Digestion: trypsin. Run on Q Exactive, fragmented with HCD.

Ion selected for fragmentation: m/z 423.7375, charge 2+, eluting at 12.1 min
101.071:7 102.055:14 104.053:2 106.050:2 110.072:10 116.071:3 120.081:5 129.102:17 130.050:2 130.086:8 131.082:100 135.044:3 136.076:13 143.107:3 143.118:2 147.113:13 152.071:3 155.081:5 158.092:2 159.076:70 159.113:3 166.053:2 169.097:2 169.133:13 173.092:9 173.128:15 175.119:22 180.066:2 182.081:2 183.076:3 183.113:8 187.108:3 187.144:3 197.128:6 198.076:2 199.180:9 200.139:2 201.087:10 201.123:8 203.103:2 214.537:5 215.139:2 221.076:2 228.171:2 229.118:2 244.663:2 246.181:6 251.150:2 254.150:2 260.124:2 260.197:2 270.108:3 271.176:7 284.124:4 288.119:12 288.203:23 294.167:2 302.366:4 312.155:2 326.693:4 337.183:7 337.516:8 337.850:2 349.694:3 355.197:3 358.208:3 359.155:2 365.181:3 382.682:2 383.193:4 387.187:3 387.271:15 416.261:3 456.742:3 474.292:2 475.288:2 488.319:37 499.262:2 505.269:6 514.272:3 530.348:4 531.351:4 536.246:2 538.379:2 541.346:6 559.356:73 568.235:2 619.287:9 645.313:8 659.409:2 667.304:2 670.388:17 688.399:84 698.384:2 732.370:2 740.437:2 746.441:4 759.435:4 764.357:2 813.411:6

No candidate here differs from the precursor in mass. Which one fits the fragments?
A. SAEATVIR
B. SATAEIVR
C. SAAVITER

SAEATVIR, candidate A.

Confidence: secure
Assigned peaks:
mz,ion
102.06,imm E
131.08,a2
155.08,internal AT-H2O
158.09,y1-NH3
159.08,b2
173.09,internal AT
173.13,internal TV-CO
175.12,y1
183.08,internal AE-H2O
183.11,internal TV-H2O
201.09,internal AE
201.12,internal TV
244.66,y4++
260.12,a3
270.11,b3-H2O
271.18,y2-NH3
288.12,b3
288.20,y2
359.16,b4
387.27,y3
488.32,y4
541.35,y5-H2O
559.36,y5
670.39,y6-H2O
688.40,y6
759.44,y7